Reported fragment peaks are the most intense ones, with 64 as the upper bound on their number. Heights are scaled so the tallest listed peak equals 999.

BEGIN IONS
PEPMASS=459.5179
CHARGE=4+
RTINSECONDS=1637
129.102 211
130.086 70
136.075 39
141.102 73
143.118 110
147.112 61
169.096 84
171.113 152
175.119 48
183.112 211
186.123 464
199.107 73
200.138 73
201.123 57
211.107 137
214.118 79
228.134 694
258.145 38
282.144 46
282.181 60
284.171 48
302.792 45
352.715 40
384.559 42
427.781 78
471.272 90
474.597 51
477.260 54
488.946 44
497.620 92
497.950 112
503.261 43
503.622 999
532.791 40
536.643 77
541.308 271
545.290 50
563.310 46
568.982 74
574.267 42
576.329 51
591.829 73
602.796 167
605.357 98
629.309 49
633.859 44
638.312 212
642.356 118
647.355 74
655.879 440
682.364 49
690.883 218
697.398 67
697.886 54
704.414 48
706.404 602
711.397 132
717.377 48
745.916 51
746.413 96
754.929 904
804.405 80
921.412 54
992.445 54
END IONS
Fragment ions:
147.11  y1
541.31  y9(2+)
605.36  y10(2+)
655.88  y11(2+)
706.40  y12(2+)
471.27  y12(3+)
754.93  y13(2+)
503.62  y13(3+)
536.64  y14(3+)
228.13  b2
129.10  y1-18
130.09  y1-17
258.15  y2-18
532.79  y9-17(2+)
697.40  y12-18(2+)
697.89  y12-17(2+)
745.92  y13-18(2+)
746.41  y13-17(2+)
211.11  b2-17
200.14  a2
143.12  internal GL-28
171.11  internal GL
186.12  internal NV-28
199.11  internal PT
214.12  internal NV
Candidate: LNVPTTKPRPGLREEK
Certainty: probable, 90%
Could also be: none close
Modified residues: none
Elemental formula: C80H139N25O24
Mass error: +0.0 ppm
Organism: Mus musculus
Observed mass: 1834.042 Da
Residues whose order the peaks leave open: L1-N2, P8-E15

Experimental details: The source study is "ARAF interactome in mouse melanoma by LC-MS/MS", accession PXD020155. Organism(s): Mus musculus. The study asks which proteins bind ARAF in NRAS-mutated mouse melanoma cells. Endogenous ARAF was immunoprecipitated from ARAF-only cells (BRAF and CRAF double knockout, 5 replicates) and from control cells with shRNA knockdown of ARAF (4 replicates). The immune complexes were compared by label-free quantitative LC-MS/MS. The sample: strain: NRAS-mutated mouse melanoma cells; material: cultured melanoma cells; medium: HAM F-12 with 10% fetal bovine serum; extract: anti-ARAF immunoprecipitation, on-bead tryptic digest. Enzyme: trypsin. Which instrument and fragmentation? Q Exactive HF-X and HCD.